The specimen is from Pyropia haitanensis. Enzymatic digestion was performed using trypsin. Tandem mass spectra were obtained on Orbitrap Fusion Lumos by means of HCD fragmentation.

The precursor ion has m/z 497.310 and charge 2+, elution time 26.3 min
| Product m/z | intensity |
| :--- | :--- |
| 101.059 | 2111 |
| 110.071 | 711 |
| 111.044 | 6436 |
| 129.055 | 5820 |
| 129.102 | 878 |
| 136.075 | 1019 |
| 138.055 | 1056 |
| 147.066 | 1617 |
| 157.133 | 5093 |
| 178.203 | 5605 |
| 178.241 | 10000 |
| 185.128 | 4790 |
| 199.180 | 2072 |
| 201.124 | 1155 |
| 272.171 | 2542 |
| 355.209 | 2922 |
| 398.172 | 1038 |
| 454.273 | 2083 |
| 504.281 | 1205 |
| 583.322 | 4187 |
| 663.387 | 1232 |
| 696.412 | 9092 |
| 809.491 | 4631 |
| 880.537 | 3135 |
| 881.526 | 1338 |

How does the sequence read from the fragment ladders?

A neutral mass of 992.605 Da follows from the precursor at m/z 497.310 with charge 2+.

For the y series, read from the C-terminus and start from water plus a proton (19.018):
y(n) 355.209: +336.191 = an unassigned stretch
y(n) 454.273: +99.064 = V
y(n) 583.322: +129.049 = E
y(n) 696.412: +113.090 = L/I
y(n) 809.491: +113.079 = L/I
y(n) 880.537: +71.046 = A
Interval from the last y ion to the full peptide (MH+): 113.08 = L/I

Result: LALLEV<gap 336.191>, incomplete where a mass is shown. Any L could be I.

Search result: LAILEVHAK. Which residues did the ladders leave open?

- HAK: calculated 336.191, observed 336.191
The whole peptide comes to 992.602 Da, against 992.605 measured.

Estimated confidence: very high, 99%
Marked peaks: 110.071 = immonium H | 129.102 = y1-H2O | 157.133 = a2 | 185.128 = b2 | 201.124 = y2-NH3 | 355.209 = y3 | 454.273 = y4 | 583.322 = y5 | 696.412 = y6 | 809.491 = y7 | 880.537 = y8